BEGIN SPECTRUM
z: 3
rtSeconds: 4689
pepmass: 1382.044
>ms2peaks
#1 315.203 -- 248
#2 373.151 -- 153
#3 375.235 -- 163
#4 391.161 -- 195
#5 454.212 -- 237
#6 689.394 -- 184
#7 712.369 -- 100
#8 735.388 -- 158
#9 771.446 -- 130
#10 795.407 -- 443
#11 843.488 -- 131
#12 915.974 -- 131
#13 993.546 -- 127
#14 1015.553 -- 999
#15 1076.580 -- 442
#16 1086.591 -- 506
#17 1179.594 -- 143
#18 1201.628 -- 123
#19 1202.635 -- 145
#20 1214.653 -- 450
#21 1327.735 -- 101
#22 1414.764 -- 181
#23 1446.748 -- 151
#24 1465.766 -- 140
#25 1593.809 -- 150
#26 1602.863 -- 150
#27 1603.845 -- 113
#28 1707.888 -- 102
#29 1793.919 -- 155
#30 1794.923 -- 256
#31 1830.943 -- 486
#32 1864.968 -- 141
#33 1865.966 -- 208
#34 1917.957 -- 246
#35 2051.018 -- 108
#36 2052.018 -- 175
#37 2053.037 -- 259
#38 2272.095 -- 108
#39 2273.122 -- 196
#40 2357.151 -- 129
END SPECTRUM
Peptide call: VELPPMQPLAPLMAIADPDNLSPMSTSIQAPTQSGGLSLR [90%]
Molecular formula: C180H299N47O58S3
Bond coverage: 11 of 39
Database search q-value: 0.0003
Organism: Synechocystis sp.
Precursor neutral mass: 4143.110 Da
Fragment assignments: 375.235 is y3+ | 689.394 is y7+ | 1015.553 is y10+ | 1086.591 is y11+ | 1214.653 is y12+ | 1327.735 is y13+ | 1414.764 is y14+ | 1830.943 is y18+ | 915.974 is y18++ | 1917.957 is y19+ | 795.407 is b7+ | 1076.580 is b10+ | 454.212 is internal PPMQ

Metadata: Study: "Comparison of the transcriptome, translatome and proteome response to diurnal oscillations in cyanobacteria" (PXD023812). The sample was taken from Synechocystis sp. PCC 6803 substr. GT-I. The protease used was trypsin. Setup: Q Exactive HF, HCD.